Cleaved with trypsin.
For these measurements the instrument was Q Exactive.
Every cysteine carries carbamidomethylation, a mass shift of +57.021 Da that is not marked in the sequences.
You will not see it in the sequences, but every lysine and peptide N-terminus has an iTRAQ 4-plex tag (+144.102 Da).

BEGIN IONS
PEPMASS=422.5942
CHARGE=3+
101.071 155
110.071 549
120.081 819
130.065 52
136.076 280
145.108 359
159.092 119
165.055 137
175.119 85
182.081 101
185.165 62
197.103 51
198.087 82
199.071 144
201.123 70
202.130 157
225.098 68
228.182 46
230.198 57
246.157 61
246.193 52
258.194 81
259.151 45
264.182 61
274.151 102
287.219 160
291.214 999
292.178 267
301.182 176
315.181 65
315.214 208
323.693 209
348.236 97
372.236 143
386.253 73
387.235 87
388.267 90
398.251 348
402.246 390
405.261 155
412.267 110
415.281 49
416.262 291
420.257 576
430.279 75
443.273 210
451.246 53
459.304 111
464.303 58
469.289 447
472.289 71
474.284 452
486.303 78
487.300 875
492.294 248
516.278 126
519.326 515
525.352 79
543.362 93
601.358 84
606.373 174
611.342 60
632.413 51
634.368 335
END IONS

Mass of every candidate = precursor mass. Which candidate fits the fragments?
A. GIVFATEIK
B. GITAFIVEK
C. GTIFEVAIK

Option: B; peptide: GITAFIVEK. In terms of matched b and y ions, the counts are 3 for A, 9 for B and 3 for C.

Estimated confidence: 99%
Assignments: y1 291.214, b4 487.300, F immonium 120.081, y2 420.257, y3 519.326, b4-H2O 469.289, y2-H2O 402.246, tag ion 145.108, b3-H2O 398.251, b5 634.368, b3 416.262, b2 315.214, a5 606.373, a2 287.219, b1 202.130, a4 459.304, a3 388.267, y4 632.413